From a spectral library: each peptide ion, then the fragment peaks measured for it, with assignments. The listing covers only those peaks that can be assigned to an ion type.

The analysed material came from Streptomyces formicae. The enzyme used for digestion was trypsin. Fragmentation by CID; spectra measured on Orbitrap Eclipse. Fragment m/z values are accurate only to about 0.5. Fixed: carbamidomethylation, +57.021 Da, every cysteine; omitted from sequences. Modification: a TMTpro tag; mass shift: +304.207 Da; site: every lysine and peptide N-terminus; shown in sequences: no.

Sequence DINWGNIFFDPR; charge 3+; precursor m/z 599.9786
272.17 23 y2
387.24 10 y3
417.21 8 b4^2
483.25 2 y8^2
502.75 17 b6^2
533.30 3 b2
534.32 24 y4
535.28 4 y4 M+1
559.28 100 b7^2
576.24 3 y9^2
632.82 18 b8^2
647.37 14 b3
648.37 2 b3 M+1
681.36 65 y5
682.34 18 y5 M+1
706.34 9 b9^2
755.32 10 b10-H2O^2 or b10-NH3^2
763.89 3 b10^2
794.46 6 y6
795.36 2 y6 M+1
833.45 4 b4
890.49 4 b5
908.49 5 y7
909.53 2 y7 M+1
965.46 3 y8
1004.48 11 b6
1005.46 5 b6 M+1
1117.60 4 b7
1118.57 2 b7 M+1
Reliability: near certain, 99%

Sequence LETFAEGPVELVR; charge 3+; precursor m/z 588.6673
274.15 15 y2
356.69 50 y6^2
385.24 32 y7^2
387.25 11 y3
449.71 14 y8^2
485.31 17 y9^2
489.27 7 b6-H2O^2
498.25 75 b6^2
516.36 23 y4
526.79 82 b7^2
547.30 8 b2
630.34 10 b3-H2O
648.40 24 b3
649.37 9 b3 M+1
712.44 100 y6
746.37 32 b11^2
769.50 93 y7
795.46 68 b4 or b12^2
866.52 26 b5
867.38 12 b5 M+1
898.51 35 y8
969.47 9 y9
995.47 12 b6
1052.53 24 b7
1053.53 18 b7 M+1
Reliability: near certain, 99%

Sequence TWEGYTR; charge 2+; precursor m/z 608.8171
259.20 9 y2-NH3
406.20 12 b1 or y6^2
496.25 73 y4
592.34 9 b2
599.91 100 prec-H2O^2
721.40 72 b3
778.41 18 b4
811.30 12 y6
941.52 33 b5
1042.50 30 b6
Reliability: near certain, 98%